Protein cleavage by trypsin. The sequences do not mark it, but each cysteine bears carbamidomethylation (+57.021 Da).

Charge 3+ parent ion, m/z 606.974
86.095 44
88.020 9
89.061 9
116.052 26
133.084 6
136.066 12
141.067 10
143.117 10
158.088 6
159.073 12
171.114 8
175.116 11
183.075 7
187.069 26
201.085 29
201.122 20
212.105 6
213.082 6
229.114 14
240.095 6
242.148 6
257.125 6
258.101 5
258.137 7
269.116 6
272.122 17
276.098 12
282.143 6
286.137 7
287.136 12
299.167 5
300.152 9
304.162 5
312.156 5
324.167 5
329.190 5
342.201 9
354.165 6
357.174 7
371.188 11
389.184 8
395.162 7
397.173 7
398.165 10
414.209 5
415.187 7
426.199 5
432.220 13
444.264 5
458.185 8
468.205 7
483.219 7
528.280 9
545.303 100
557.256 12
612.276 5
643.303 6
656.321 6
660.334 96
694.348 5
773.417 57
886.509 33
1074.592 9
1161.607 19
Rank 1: GEVAEAVSGMLTELQER
Assignment confidence: strong
Elemental formula: C75H127N21O29S
Monoisotopic mass: 1817.8829 Da
Intensity explained: 41%
Cleavages seen: 9 of 16
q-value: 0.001
Observed mass: 1817.900 Da
Fragment matches: y4 = 545.303, imm L/I = 86.095, b2 = 187.069, int(AEA) = 272.122, y3 = 432.220, y2-NH3 = 287.136, b6 = 557.256, a2 = 159.073, int(SGM) = 276.098, int(ELQ) = 371.188, y1 = 175.116, int(EVA) = 300.152, y4-NH3 = 528.280, int(SGML) = 389.184, a3 = 258.137, y3-NH3 = 415.187, b3 = 286.137, b4 = 357.174, b5-H2O = 468.205, y1-NH3 = 158.088, int(EVA-H2O) = 282.143, b7 = 656.321, y3-H2O = 414.209, y2 = 304.162